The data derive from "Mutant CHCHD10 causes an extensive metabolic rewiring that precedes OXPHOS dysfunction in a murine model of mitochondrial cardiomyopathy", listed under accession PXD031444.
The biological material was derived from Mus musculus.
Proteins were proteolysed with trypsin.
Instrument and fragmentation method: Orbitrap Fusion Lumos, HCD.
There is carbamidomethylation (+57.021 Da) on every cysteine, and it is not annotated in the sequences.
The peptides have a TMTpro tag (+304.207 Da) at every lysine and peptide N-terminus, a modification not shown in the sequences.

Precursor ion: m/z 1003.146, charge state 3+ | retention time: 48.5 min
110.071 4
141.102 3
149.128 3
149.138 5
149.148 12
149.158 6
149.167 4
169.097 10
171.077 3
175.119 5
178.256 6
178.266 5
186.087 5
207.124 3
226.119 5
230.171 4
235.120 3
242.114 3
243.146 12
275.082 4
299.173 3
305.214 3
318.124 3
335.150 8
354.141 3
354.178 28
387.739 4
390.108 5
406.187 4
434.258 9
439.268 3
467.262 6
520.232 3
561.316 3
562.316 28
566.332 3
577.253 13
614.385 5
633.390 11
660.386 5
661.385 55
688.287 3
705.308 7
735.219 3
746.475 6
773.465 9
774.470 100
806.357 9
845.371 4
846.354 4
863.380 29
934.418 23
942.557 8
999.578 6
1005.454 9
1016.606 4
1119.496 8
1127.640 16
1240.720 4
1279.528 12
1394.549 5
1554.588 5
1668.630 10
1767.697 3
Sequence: EQVLPAGQIVNCDCNAAGTQGNACR (99%)
Modifications: only the fixed ones | Theoretical neutral mass: 3006.4031 Da | Intensity explained: 81%
Peak annotations:
mz,ion
141.102,int(PA-CO)
169.097,int(PA)
175.119,y1+
186.087,int(GQ)
226.119,int(PAG)
275.082,int(NC)
299.173,int(GQI)
305.214,cleaved tag
318.124,y2-NH3+
335.150,y2+
354.178,int(PAGQ)
390.108,int(NCD)
406.187,y3+
434.258,b1+
467.262,int(PAGQI)
520.232,y4+
562.316,b2+
566.332,int(PAGQIV)
577.253,y5+
633.390,a3+
661.385,b3+
688.287,y6-NH3+
705.308,y6+
746.475,a4+
774.470,b4+
806.357,y7+
845.371,y8-H2O+
846.354,y8-NH3+
863.380,y8+
934.418,y9+
942.557,b6+
999.578,b7+
1005.454,y10+
1119.496,y11+
1127.640,b8+
1240.720,b9+
1279.528,y12+
1394.549,y13+
1554.588,y14+
1668.630,y15+
1767.697,y16+